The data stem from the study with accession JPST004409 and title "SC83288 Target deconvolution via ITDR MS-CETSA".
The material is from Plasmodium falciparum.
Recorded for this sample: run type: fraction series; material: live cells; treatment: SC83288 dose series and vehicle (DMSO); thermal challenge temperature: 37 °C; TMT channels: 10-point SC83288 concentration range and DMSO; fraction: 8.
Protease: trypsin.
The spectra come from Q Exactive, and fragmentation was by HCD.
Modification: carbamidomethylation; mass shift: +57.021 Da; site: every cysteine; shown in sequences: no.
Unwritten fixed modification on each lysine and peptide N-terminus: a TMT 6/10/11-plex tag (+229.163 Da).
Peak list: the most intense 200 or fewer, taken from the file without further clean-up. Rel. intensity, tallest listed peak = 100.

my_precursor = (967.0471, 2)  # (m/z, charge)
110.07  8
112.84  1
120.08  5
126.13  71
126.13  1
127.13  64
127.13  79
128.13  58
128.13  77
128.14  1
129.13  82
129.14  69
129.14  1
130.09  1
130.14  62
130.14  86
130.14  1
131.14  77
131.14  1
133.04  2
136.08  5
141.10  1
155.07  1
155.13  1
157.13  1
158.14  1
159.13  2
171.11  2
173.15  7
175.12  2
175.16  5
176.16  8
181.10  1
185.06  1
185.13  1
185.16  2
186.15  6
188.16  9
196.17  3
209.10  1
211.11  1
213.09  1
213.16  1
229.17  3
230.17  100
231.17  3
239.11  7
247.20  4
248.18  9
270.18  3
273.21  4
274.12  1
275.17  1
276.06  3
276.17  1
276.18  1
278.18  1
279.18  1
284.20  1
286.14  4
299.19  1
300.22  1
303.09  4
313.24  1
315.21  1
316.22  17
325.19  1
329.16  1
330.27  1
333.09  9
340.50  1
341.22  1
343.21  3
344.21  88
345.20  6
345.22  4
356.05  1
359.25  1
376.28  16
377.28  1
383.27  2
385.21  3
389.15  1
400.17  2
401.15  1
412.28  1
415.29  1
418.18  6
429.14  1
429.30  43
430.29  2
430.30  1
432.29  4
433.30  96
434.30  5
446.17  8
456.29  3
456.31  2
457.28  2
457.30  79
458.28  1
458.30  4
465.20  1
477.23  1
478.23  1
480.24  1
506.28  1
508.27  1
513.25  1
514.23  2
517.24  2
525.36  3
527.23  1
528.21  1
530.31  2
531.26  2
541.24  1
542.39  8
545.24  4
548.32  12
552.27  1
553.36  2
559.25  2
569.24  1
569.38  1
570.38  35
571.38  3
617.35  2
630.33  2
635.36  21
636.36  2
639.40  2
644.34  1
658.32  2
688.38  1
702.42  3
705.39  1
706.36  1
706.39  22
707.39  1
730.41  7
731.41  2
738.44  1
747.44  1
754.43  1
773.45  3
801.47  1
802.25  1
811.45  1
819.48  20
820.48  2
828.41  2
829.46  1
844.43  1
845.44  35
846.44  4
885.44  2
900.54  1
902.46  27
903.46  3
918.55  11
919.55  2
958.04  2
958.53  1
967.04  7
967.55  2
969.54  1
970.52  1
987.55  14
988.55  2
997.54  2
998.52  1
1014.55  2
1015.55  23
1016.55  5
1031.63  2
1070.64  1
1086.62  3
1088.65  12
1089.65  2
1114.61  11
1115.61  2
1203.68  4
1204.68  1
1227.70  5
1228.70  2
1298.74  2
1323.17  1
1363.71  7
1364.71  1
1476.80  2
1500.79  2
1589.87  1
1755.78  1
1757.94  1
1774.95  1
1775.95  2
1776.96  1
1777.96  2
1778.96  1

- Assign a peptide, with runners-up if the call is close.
  NLICN[+0.9840]GLVLASDGK
Probability: 99%
Other candidates: none found

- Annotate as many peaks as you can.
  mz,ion
376.28,y1
433.30,y2
548.32,y3
635.36,y4
706.39,y5
819.48,y6
918.55,y7
1031.63,y8
1088.65,y9
1203.68,y10
1363.71,y11
1476.80,y12
1589.87,y13
344.21,b1
457.30,b2
570.38,b3
730.41,b4
845.44,b5
902.46,b6
1015.55,b7
1114.61,b8
1227.70,b9
1298.74,b10
1500.79,b12
359.25,y1-NH3
415.29,y2-H2O
530.31,y3-H2O
617.35,y4-H2O
688.38,y5-H2O
801.47,y6-H2O
900.54,y7-H2O
1070.64,y9-H2O
553.36,b3-NH3
828.41,b5-NH3
885.44,b6-NH3
997.54,b7-H2O
998.52,b7-NH3
316.22,a1
429.30,a2
542.39,a3
702.42,a4
987.55,a7
1086.62,a8
958.04,prec-H2O^2+
967.04,prec^2+
157.13,LA-CO internal
171.11,GL internal
185.13,LA internal
185.16,LV-CO internal
213.16,LV internal
270.18,GLV internal
274.12,IC internal
276.06,CN[+0.9840] internal
284.20,VLA internal
286.14,N[+0.9840]GL internal
333.09,CN[+0.9840]G internal
383.27,GLVL internal
385.21,N[+0.9840]GLV internal
389.15,ICN[+0.9840] internal
446.17,ICN[+0.9840]G internal
133.04,imm C(cam)
230.17,whole tag
126.13,reporter ion
126.13,reporter ion
127.13,reporter ion
127.13,reporter ion
128.13,reporter ion
128.13,reporter ion
128.14,reporter ion
129.13,reporter ion
129.14,reporter ion
129.14,reporter ion
130.14,reporter ion
130.14,reporter ion
130.14,reporter ion
131.14,reporter ion
131.14,reporter ion
231.17,whole tag isotope
345.22,b1 isotope
377.28,y1 isotope
430.30,a2 isotope
434.30,y2 isotope
458.30,b2 isotope
571.38,b3 isotope
636.36,y4 isotope
707.39,y5 isotope
731.41,b4 isotope
820.48,y6 isotope
846.44,b5 isotope
903.46,b6 isotope
919.55,y7 isotope
967.55,prec^2+ isotope
988.55,a7 isotope
1016.55,b7 isotope
1089.65,y9 isotope
1115.61,b8 isotope
1204.68,y10 isotope
1228.70,b9 isotope
1364.71,y11 isotope

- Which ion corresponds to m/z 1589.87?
  mz=1589.87; ion=y13; description=the last 13 residues (LICNGLVLASDGK), charge 1+

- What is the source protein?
  isoleucine--tRNA ligase (Q5KTV9), residues 635 to 648.